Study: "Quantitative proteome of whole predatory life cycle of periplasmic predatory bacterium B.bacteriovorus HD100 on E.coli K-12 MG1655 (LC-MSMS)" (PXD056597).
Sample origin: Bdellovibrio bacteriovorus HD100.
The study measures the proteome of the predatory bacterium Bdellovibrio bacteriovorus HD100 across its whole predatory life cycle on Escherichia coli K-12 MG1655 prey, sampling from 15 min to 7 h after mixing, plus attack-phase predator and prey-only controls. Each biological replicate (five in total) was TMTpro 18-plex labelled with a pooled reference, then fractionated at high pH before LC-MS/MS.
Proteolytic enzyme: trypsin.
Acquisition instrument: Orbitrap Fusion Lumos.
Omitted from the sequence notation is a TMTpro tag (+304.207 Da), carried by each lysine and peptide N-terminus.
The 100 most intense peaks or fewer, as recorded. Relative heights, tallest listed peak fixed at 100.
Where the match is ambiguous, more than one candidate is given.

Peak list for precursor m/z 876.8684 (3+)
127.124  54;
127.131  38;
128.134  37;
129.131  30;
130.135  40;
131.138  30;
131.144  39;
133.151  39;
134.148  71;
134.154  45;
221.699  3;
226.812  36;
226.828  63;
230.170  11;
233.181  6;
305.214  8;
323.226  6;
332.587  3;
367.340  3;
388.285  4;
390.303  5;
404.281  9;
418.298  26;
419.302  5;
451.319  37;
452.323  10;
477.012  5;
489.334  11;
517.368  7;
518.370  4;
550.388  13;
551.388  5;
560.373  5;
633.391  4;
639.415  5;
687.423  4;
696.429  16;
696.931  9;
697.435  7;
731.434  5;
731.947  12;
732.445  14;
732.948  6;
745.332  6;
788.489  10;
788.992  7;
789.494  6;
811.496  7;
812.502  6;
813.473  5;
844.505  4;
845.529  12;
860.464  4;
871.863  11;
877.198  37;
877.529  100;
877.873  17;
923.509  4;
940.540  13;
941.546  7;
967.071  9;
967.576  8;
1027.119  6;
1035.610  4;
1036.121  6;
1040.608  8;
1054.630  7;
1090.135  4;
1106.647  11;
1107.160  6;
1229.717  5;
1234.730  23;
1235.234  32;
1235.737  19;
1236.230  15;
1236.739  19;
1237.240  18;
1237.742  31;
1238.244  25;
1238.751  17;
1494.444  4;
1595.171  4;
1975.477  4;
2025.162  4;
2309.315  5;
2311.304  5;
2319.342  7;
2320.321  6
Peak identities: y1 451.319, y2 550.388, y4 811.496, y5 940.540, y8 1237.742, b1 418.298, b2 489.334, b3 560.373, b5 731.434, b8++ 696.429, b9++ 731.947, b10++ 788.489, y5-NH3 923.509, y6-H2O 1035.610, b8-H2O++ 687.423, a1 390.303, cleaved tag 305.214, reporter 127.124, reporter 127.131, reporter 128.134, reporter 129.131, reporter 130.135, reporter 131.138, reporter 131.144, reporter 133.151, reporter 134.148, reporter 134.154, b1 isotope 419.302, y1 isotope 452.323, y2 isotope 551.388, b8++ isotope 696.931, b8++ 2nd isotope 697.435, b9++ isotope 732.445, b9++ 2nd isotope 732.948, b10++ isotope 788.992, b10++ 2nd isotope 789.494, y4 isotope 812.502, y5 isotope 941.546, y8 isotope 1238.751
Peptide: LAAGNLKDALLENFVK (confidence 99%)
Mods: only the fixed ones
Theoretical neutral mass: 2627.5832 Da
Intensity explained: 54%
Bonds covered: 11 of 15
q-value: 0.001
From protein: Uncharacterized protein (Bd3604, Q6MHE5)
Location: 101-116
Taxon: Bdellovibrio bacteriovorus
Order taken from the database: G4-N5, L6-D8, N13-F14